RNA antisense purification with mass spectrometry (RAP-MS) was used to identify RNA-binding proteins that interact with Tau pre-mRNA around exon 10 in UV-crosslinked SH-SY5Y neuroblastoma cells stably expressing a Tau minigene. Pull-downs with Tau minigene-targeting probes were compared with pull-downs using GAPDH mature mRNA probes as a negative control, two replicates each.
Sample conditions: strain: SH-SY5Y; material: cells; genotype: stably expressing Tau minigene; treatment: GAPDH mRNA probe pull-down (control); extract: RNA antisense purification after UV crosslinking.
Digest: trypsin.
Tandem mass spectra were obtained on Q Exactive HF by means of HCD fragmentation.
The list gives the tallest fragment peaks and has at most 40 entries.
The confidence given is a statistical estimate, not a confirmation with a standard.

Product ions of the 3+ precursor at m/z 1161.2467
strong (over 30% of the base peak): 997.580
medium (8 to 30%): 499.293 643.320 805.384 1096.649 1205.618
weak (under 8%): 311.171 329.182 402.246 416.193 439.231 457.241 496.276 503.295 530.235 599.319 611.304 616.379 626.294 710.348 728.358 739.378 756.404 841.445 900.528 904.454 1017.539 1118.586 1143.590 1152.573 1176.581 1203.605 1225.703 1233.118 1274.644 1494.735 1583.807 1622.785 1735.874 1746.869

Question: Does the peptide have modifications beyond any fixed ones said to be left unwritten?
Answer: No, none.

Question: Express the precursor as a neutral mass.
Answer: M = (m/z − 1.00728) × 3 = 3480.718 Da.

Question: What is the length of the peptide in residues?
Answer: Residues: 33.

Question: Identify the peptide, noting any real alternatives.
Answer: PGSPFLELSQFAGYQLYDNEEVPGGGIITGIGR (almost certain)

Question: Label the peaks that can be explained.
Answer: 311.17 [internal VPGG], 329.18 [internal LSQ], 402.25 [y4], 499.29 [y11++], 503.30 [y5], 599.32 [b6], 616.38 [y6], 710.35 [b7-H2O], 728.36 [b7], 841.45 [b8], 900.53 [y10], 997.58 [y11], 1096.65 [y12], 1203.61 [b11], 1225.70 [y13], 1274.64 [b12], 1494.74 [b14], 1583.81 [y16], 1622.79 [b15], 1735.87 [b16], 1746.87 [y17]

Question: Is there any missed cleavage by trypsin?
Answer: No, none.

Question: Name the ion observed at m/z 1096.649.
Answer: The ion at m/z 1096.649 is y12, corresponding to the last 12 residues (VPGGGIITGIGR), charge 1+.

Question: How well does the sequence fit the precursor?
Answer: From the calculated m/z, 1161.2473, an error of -0.5 ppm follows.

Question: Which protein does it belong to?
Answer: Methylcrotonoyl-CoA carboxylase beta chain, mitochondrial (MCCC2, Q9HCC0), residues 93 to 125.